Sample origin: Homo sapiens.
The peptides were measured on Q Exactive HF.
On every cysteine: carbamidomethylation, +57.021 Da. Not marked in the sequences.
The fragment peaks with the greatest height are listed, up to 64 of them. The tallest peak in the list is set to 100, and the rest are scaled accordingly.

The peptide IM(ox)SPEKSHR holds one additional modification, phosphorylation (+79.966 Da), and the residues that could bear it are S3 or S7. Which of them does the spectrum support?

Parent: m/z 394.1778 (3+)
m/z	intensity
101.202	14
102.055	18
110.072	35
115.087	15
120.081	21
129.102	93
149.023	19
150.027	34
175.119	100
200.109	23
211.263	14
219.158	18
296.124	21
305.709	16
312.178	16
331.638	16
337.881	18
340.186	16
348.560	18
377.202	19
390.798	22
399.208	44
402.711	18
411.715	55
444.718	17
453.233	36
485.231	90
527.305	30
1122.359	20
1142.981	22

The ion evidence from y_3 2+ at 200.109, y_3 at 399.208 and y_4 at 527.305 matches a modified S3 and not a modification on S7. So it is S3: IM(ox)S(ph)PEKSHR.

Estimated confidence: 0.99
Fragment ions: 102.055 = Imm-E, 110.072 = Imm-H, 175.119 = y_1, 200.109 = y_3 2+, 312.178 = y_2, 377.202 = y_6 2+, 399.208 = y_3, 411.715 = y_7-H3PO4 2+, 485.231 = y_8-H3PO4 2+, 527.305 = y_4